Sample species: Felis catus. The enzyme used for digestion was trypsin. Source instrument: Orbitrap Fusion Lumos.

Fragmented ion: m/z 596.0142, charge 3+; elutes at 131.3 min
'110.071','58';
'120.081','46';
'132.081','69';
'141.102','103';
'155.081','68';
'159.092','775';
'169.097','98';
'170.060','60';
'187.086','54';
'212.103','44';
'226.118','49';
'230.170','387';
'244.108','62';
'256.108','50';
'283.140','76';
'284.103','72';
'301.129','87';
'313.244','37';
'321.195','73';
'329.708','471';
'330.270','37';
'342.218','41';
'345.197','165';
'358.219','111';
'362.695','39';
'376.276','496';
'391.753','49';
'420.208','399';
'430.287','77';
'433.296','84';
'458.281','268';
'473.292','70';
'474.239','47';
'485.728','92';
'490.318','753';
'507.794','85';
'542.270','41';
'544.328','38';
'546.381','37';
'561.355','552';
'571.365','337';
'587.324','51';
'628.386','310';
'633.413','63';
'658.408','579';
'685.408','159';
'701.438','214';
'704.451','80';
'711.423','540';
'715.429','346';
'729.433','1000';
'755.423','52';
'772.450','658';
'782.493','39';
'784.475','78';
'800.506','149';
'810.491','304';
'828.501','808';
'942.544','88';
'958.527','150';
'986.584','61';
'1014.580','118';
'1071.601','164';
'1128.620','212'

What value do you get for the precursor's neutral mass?
1785.021 Da, from (m/z − 1.00728) × 3.

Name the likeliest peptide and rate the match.
  [TMT6plex]-DLLGTVWGGPANK[TMT6plex] (99%)

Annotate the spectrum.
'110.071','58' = ?;
'120.081','46' = ?;
'132.081','69' = ?;
'141.102','103' = int PA-CO;
'155.081','68' = int GP;
'159.092','775' = W immonium;
'169.097','98' = int PA;
'170.060','60' = ?;
'187.086','54' = ?;
'212.103','44' = int GGP;
'226.118','49' = int GPA;
'230.170','387' = cleaved tag;
'244.108','62' = int WG;
'256.108','50' = ?;
'283.140','76' = int PAN;
'284.103','72' = ?;
'301.129','87' = int WGG;
'313.244','37' = ?;
'321.195','73' = y4-NH3++;
'329.708','471' = y4++;
'330.270','37' = ?;
'342.218','41' = ?;
'345.197','165' = b1;
'358.219','111' = y5++;
'362.695','39' = ?;
'376.276','496' = y1;
'391.753','49' = ?;
'420.208','399' = ?;
'430.287','77' = a2;
'433.296','84' = ?;
'458.281','268' = b2;
'473.292','70' = y2-NH3;
'474.239','47' = ?;
'485.728','92' = ?;
'490.318','753' = y2;
'507.794','85' = ?;
'542.270','41' = ?;
'544.328','38' = y3-NH3;
'546.381','37' = ?;
'561.355','552' = y3;
'571.365','337' = b3;
'587.324','51' = ?;
'628.386','310' = b4;
'633.413','63' = ?;
'658.408','579' = y4;
'685.408','159' = ?;
'701.438','214' = a5;
'704.451','80' = ?;
'711.423','540' = b5-H2O;
'715.429','346' = y5;
'729.433','1000' = b5;
'755.423','52' = y6-NH3;
'772.450','658' = y6;
'782.493','39' = ?;
'784.475','78' = ?;
'800.506','149' = a6;
'810.491','304' = b6-H2O;
'828.501','808' = b6;
'942.544','88' = ?;
'958.527','150' = y7;
'986.584','61' = a7;
'1014.580','118' = b7;
'1071.601','164' = b8;
'1128.620','212' = b9

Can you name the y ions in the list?
y1, y2, y3, y4, y5, y6 and y7.

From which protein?
Ethylmalonyl-CoA decarboxylase (ECHDC1, A0ABI7XGP5), residues 284 to 296.

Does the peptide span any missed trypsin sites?
Count: 0.